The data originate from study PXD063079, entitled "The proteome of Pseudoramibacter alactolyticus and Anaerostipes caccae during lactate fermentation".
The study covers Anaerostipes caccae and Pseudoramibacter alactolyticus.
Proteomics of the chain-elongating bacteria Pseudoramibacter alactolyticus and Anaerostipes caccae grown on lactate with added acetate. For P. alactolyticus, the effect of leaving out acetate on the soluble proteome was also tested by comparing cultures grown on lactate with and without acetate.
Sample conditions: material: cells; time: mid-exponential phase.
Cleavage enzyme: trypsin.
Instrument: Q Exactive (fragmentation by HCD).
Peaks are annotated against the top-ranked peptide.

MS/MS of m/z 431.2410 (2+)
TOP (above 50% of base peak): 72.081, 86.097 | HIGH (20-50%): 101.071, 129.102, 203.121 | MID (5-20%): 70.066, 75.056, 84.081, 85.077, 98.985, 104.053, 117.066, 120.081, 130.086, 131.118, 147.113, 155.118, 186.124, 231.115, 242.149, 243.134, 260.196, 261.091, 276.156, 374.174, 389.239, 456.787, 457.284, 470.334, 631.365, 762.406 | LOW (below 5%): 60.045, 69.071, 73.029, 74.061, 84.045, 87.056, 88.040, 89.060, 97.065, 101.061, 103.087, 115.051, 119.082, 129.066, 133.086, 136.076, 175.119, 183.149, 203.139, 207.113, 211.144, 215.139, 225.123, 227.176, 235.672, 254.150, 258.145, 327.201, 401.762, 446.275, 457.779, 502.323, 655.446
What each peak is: 147.113: y1 | 276.156: y2 | 389.239: y3 | 502.323: y4 | 631.365: y5 | 762.406: y6 | 231.115: b2 | 129.102: y1-H2O | 130.086: y1-NH3 | 258.145: y2-H2O | 203.121: a2 | 215.139: int. EL-CO | 225.123: int. EL-H2O | 227.176: int. LL | 243.134: int. EL | 261.091: int. ME | 374.174: int. MEL | 72.081: V immonium | 84.045: E-H2O immonium | 84.081: K-NH3 immonium | 86.097: L/I immonium | 104.053: M immonium
Best hit: VMELLEK
Confidence: 0.99
Not ruled out: n/a
Mods: none
Chemical formula: C38H68N8O12S
Calculated mass: 860.4677 Da
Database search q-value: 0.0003
Protein match: Dihydroxy-acid dehydratase (ilvD, B0MCE3)
Measured neutral mass: 860.467 Da